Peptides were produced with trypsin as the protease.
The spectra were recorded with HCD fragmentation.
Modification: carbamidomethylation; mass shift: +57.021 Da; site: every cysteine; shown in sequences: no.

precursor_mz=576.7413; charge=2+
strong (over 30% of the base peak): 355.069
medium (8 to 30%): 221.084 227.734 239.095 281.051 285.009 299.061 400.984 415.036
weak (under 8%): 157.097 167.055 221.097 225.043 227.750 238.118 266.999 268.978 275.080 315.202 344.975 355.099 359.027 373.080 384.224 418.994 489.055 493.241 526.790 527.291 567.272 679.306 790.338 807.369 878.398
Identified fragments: 238.12 y5-H2O^2, 275.08 b2, 493.24 y5, 679.31 y7, 790.34 y8-NH3, 807.37 y8, 878.40 y9
Call: NCAQGEGSMAK, 90%
Molecular formula: C43H73N15O18S2; Precursor mass error: -1.6 ppm; Share of listed intensity explained: 5%; Bonds covered: 4 of 10; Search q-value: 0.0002; Measured neutral mass: 1151.468 Da; Order taken from the database: N1-C2, G5-E6, G7-K11